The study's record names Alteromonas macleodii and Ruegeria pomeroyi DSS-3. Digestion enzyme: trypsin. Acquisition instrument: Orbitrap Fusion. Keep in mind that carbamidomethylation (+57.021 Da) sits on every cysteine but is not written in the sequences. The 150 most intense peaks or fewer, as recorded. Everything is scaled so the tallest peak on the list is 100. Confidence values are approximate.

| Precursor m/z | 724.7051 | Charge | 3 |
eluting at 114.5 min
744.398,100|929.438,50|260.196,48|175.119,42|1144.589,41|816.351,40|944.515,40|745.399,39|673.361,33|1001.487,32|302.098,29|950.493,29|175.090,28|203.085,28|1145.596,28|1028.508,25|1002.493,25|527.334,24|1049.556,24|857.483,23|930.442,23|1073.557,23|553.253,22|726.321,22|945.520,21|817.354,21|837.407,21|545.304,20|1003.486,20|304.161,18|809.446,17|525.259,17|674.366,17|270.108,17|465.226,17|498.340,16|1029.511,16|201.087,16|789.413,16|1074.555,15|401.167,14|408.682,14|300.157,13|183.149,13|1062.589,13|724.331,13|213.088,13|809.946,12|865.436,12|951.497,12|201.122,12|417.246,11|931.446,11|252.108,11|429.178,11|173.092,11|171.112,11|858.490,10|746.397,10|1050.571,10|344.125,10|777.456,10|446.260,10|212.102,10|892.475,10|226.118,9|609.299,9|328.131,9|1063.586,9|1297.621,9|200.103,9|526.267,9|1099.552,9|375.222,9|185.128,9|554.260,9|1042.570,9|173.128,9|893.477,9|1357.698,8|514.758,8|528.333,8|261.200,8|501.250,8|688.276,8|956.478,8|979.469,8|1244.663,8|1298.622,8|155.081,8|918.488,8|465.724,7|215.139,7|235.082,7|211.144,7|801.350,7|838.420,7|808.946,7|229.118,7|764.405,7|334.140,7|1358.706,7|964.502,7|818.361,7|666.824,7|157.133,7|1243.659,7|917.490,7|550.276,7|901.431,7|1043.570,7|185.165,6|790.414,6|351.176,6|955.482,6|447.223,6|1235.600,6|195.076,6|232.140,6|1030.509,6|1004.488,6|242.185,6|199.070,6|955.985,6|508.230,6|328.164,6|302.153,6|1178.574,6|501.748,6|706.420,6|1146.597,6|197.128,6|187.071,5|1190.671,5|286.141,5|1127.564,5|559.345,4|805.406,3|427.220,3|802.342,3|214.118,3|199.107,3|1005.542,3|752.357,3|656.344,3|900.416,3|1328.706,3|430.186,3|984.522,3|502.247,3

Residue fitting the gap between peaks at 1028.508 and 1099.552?
Gap: 71.044 | Match: alanine (A) | Residue mass: 71.037

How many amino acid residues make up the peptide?
The peptide is 19 residues long.

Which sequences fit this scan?
KPEM(ox)DAQLVAESIAQQLER (99%)

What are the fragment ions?
y1: 175.119
internal-VAE: 300.157
y2: 304.161
internal-AQQ: 328.164
b7 2+: 408.682
y3: 417.246
b8 2+: 465.226
b8 2+ iso1: 465.724
b9 2+: 514.758
y4: 545.304
b10 2+: 550.276
y5: 673.361
y5 iso1: 674.366
y6: 744.398
y6 iso1: 745.399
y6 iso2: 746.397
b7-CH4SO: 752.357
b7: 816.351
b7 iso1: 817.354
b7 iso2: 818.361
y7: 857.483
y7 iso1: 858.490
b8-CH4SO: 865.436
b8: 929.438
b8 iso1: 930.442
b8 iso2: 931.446
y8: 944.515
y8 iso1: 945.520
b9-CH4SO: 964.502
b9: 1028.508
b9 iso1: 1029.511
b9 iso2: 1030.509
y9: 1073.557
y9 iso1: 1074.555
b10: 1099.552
y10-NH3: 1127.564
y10: 1144.589
y10 iso1: 1145.596
y10 iso2: 1146.597
y11: 1243.659
y11 iso1: 1244.663
Likely interfering peptide: AMVNHPLTDKGLDAFLADIK (3+), giving b2 203.085, y2 260.196, b3 302.153, y3 375.222, y4 446.260, b5 553.253, y5 559.345, y8 892.475, b9 979.469, y10 1062.589, y11 1190.671